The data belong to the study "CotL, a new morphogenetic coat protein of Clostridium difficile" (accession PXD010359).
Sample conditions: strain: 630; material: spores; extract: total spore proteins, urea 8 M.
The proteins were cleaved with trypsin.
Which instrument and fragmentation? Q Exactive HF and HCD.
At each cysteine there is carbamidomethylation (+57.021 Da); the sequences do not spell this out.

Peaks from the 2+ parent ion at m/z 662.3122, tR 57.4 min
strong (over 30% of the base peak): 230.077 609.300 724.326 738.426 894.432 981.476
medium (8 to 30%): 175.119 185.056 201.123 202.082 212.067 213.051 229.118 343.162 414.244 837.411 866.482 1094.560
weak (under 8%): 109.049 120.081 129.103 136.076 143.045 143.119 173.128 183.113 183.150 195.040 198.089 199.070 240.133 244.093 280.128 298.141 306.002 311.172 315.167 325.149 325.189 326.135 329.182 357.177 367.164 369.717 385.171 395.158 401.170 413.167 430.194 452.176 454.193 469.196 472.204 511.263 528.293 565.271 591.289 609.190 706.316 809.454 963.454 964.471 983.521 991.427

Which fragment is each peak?
120.08 → immonium F
173.13 → internal LS-CO
175.12 → y1
183.11 → internal LS-H2O
201.12 → internal LS
202.08 → a2
212.07 → b2-H2O
213.05 → b2-NH3
229.12 → internal LD
230.08 → b2
315.17 → a3
325.15 → b3-H2O
326.14 → b3-NH3
343.16 → b3
413.17 → b4-NH3
430.19 → b4
591.29 → y5-H2O
609.30 → y5
706.32 → y6-H2O
724.33 → y6
837.41 → y7
894.43 → y8
963.45 → y9-H2O

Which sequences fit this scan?
DNLSGLDGTFER
Estimated confidence: 0.99